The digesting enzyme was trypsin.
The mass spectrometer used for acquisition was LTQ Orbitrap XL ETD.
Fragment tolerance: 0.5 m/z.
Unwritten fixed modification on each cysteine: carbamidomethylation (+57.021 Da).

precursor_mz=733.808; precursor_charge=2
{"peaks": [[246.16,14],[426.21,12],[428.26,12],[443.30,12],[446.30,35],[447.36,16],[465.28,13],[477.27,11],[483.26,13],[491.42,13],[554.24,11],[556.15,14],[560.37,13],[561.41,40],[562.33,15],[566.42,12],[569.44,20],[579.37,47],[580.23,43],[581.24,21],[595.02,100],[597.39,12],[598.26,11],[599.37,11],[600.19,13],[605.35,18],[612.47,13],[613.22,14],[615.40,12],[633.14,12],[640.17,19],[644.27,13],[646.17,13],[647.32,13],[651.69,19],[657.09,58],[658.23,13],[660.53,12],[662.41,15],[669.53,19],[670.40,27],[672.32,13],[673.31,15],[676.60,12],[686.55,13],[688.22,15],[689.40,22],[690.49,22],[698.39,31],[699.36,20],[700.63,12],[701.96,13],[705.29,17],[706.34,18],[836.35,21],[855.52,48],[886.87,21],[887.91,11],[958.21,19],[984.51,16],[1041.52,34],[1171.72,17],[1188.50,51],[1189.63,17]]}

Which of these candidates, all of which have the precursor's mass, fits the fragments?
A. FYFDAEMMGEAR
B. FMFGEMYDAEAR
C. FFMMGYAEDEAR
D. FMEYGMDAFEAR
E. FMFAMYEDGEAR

Answer: B
How many b and y ions does each candidate match? 4 for A, 13 for B, 5 for C, 4 for D and 7 for E.

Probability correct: 0.99
Explained peaks: 246.16: y2 | 426.21: b3 | 428.26: y4-H2O or y7²⁺ | 446.30: y4 | 465.28: b4-H2O | 483.26: b4 | 561.41: y5 | 562.33: y5 isotope | 595.02: y10²⁺ | 612.47: b5 | 660.53: y11²⁺ | 855.52: y7 | 984.51: y8 | 1041.52: y9 | 1188.50: y10 | 1189.63: y10 isotope